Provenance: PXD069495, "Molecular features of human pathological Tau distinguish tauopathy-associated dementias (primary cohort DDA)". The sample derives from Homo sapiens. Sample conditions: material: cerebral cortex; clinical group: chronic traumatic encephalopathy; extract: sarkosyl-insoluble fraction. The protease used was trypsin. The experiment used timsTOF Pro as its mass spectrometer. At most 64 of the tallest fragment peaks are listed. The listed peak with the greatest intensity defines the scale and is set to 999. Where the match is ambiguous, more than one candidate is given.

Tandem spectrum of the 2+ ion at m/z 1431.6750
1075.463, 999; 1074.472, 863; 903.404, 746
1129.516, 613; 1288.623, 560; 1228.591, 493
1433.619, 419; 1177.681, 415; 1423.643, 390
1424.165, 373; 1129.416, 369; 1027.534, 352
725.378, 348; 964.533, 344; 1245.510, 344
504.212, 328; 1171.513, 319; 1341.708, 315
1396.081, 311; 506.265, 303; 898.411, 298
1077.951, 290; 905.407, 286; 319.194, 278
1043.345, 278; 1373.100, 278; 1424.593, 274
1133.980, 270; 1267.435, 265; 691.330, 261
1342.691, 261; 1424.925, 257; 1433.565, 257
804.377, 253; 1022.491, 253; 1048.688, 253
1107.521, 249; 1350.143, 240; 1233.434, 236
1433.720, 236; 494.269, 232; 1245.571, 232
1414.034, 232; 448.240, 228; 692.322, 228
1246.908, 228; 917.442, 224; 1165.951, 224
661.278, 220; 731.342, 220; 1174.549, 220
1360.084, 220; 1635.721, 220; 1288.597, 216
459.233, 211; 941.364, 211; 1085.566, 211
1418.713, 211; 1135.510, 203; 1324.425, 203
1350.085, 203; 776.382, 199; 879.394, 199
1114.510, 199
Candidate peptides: {"C(+71.04)ISEVQANNVVLGQYVGNPDGEGEATK": "90%"}
Calculated monoisotopic mass: 2861.3502 Da | Mass error: -5.1 ppm | Cleavages seen: 10 of 26 | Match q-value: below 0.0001 | Protein match: Glucose-6-phosphate 1-dehydrogenase (G6PD, P11413) | Residues: 294-320 | Species: Homo sapiens
Assignments:
y3	319.194
y4	448.240
y7	691.330
y9	903.404
y11	1074.472
b4	504.212
b6	731.342
b10	1129.516
b11	1228.591
b12	1341.708
y20-NH3++	1022.491
b8-H2O	898.411